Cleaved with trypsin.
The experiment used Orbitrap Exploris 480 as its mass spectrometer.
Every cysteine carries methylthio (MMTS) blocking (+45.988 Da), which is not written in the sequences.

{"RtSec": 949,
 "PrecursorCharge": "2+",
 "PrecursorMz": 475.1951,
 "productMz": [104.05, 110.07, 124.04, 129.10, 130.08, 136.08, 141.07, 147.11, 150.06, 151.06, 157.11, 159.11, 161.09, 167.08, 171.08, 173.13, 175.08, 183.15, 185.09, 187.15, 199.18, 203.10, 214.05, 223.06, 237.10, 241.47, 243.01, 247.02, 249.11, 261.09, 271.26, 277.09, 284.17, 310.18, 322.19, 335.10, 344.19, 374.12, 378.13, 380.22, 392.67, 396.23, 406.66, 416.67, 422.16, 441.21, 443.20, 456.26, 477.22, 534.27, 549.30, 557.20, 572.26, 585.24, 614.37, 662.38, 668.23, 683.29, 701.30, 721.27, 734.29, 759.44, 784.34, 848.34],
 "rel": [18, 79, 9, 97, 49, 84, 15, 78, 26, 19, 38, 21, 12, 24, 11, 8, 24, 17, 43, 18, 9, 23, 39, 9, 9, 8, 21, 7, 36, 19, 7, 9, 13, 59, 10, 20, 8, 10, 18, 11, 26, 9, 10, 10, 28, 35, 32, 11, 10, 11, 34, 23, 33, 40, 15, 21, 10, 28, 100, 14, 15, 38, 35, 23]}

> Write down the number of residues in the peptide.
Residue count: 7.

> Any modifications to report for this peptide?
Yes. Present: oxidation on M2.

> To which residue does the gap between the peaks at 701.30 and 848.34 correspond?
The spacing comes out at 147.04. That corresponds to methionine (M) with oxidation, residue mass 147.04.

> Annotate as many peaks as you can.
y1+ +K (147.11), y2+ +Y (310.18), y3+ +M (441.21), y4+ +M (572.26), y5+ +E (701.30), y6+ +M[Oxidation] (848.34), b3+ +TM[Oxidation]E (378.13), y1-NH3+ (130.08), y5-H2O+ (683.29), y6-CH4SO+ (784.34), b2-CH4SO+ (185.09), prec-CH4SO++ (443.20), imm M (104.05)

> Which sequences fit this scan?
TM[Oxidation]EMMYK (very high, 99%)

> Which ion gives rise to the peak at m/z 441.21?
m/z 441.21, ion y3+, the last 3 residues (MYK), charge 1+.

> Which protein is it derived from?
Phospholipase D alpha 1 (PLDALPHA1, Q38882), residues 594 to 600; it is shared, with other genes numbering 5.

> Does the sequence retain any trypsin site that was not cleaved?
There are none.